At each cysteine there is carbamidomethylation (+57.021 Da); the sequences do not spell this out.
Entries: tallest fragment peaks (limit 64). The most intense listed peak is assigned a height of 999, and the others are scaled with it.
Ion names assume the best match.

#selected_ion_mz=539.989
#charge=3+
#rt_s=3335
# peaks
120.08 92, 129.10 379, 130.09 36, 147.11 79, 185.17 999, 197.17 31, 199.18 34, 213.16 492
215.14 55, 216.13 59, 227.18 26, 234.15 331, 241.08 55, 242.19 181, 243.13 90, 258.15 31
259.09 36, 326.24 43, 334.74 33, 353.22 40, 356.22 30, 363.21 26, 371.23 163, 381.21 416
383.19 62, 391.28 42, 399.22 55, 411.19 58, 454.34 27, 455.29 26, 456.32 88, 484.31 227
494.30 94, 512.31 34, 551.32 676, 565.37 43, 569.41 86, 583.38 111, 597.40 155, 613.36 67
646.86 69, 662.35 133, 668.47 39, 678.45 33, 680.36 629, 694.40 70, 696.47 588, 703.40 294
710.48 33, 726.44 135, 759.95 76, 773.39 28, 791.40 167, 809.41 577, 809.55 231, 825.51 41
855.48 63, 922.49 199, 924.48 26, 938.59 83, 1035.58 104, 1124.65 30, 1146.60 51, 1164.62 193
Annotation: 185.17 [a2] | 551.32 [y5] | 680.36 [y6] | 696.47 [b6] | 809.41 [y7] | 213.16 [b2] | 381.21 [y3] | 129.10 [y1-H2O] | 234.15 [y2] | 703.40 [y12 2+] | 809.55 [b7] | 484.31 [int LLKE] | 922.49 [y8] | 1164.62 [y10] | 242.19 [int LK] | 791.40 [y7-H2O] | 371.23 [int LKE] | 662.35 [y6-H2O] | 583.38 [b5] | 1035.58 [y9] | 494.30 [y4] | 120.08 [imm F] | 243.13 [int EI] | 938.59 [b8] | 147.11 [y1] | 759.95 [y13 2+] | 694.40 [y12-H2O 2+] | 646.86 [y11 2+] | 216.13 [y2-H2O] | 215.14 [int EI-CO] | 241.08 [int EQ[+0.9840]-H2O] | 1146.60 [y10-H2O] | 326.24 [b3] | 565.37 [b5-H2O] | 353.22 [int LKE-H2O] | 668.47 [a6] | 259.09 [int EQ[+0.9840]] | 130.09 [y1-NH3] | 199.18 [int LL-CO] | 678.45 [b6-H2O] | 258.15 [int KE] | 356.22 [int EIL] | 1124.65 [b10] | 454.34 [b4] | 227.18 [int LL] | 363.21 [y3-H2O]
Best match: VLLKEILEQ[+0.9840]GLFSK (0.99)
Calculated monoisotopic mass: 1616.9389 Da | Share of listed intensity explained: 89% | Bond coverage: 13 of 13 | Organism: Homo sapiens | Observed mass: 1616.945 Da

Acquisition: Sample species: Homo sapiens. Enzyme used for proteolysis: trypsin. Fragmentation method: HCD.